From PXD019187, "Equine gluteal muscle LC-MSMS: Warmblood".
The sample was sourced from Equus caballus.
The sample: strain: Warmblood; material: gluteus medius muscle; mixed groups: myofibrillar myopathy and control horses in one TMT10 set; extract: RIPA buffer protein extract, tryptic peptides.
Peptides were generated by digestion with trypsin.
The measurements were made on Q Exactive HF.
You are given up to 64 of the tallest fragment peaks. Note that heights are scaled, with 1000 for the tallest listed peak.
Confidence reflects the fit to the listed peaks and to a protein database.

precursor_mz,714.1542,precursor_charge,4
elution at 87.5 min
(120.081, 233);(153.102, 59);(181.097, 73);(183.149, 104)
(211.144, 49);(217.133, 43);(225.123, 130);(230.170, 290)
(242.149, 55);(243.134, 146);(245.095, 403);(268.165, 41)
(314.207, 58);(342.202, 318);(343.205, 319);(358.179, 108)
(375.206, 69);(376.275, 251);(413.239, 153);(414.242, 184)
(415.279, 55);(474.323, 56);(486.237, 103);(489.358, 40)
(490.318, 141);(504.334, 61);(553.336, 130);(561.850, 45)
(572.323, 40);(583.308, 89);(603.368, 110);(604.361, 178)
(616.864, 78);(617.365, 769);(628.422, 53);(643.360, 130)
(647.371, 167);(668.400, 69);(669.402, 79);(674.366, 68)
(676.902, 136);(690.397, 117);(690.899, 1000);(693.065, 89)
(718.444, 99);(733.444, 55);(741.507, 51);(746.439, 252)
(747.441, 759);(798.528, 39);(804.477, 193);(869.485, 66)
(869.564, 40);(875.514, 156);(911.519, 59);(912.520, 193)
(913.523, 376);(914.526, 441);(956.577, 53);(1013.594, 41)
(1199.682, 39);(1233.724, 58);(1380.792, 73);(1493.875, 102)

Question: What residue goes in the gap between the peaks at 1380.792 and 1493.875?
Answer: The two peaks differ by 113.083; this matches leucine or isoleucine (L/I), residue mass 113.084.

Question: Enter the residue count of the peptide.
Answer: The peptide has 18 residues.

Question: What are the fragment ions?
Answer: imm(F) (120.08), LP-CO internal (183.15), LP internal (211.14), IE-H2O internal (225.12), whole tag (230.17), LQ internal (242.15), IE internal (243.13), PM(+15.99) internal (245.10), LPM(+15.99) internal (358.18), y1 (376.28), b3(2+) (415.28), PM(+15.99)LQ internal (486.24), y2 (490.32), b5(2+) (553.34), y3 (604.36), b6(2+) (617.37), y4-NH3 (674.37), b7(2+) (690.90), b8(2+) (747.44), y5 (804.48), b10(2+) (869.49), y6 (875.51), b6 (1233.72), b7 (1380.79), b8 (1493.88)

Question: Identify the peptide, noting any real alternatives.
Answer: (+229.16)-K(+229.16)IEFEQFLPM(+15.99)LQAISNNK(+229.16)
Chance of being right: 99%
Other candidates: -
Further peaks fit a co-eluting peptide: (+229.16)-VTVVLGASQDIIPQLK(+229.16), charge 3, m/z 713.77; its peaks: y2 (489.36), b4 (628.42), b5 (741.51), b6 (798.53), b7 (869.56), b10 (1199.68)